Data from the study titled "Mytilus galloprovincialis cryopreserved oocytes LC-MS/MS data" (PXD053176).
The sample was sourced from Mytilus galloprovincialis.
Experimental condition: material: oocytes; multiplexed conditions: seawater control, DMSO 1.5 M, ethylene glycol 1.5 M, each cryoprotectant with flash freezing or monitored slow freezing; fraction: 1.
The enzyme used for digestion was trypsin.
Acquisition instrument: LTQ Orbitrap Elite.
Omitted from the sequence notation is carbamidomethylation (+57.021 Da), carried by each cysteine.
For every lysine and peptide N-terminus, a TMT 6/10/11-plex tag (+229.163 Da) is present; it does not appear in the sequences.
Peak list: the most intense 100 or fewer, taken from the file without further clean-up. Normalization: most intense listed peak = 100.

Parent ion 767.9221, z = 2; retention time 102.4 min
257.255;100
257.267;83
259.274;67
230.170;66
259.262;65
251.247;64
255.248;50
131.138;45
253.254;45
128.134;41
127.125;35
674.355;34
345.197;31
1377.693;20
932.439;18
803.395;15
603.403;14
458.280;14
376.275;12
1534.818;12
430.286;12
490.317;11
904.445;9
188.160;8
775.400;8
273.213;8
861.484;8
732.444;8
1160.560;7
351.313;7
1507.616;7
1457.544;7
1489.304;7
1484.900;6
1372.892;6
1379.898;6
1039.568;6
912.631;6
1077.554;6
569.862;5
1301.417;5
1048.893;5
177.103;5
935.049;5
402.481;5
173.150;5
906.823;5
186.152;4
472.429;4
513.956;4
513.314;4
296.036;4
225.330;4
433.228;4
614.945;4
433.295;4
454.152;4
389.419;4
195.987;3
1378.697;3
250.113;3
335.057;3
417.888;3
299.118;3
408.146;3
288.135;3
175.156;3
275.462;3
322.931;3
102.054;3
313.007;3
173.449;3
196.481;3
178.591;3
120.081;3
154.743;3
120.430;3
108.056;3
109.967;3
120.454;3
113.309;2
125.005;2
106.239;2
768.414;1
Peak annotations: 102.054 is imm(E), 127.125 is tag reporter, 128.134 is tag reporter, 131.138 is tag reporter, 230.170 is intact tag, 345.197 is b1, 376.275 is y1, 430.286 is a2, 458.280 is b2, 490.317 is y2, 603.403 is y3, 674.355 is b4, 732.444 is y4, 775.400 is a5, 803.395 is b5, 861.484 is y5, 904.445 is a6, 932.439 is b6, 1077.554 is y7
Best candidate: DLTDEELNK
How sure: very high
Other candidates: none close
Modified residues: only the fixed ones
Formula: C60[13C]8H113N13[15N]2O24
Precursor mass error: +0.3 ppm
Bonds covered: 7 of 8
Protein match: Uncharacterized protein (MGAL_10B078246, A0A8B6HCY5)
Stretches of unproven order: T3-D4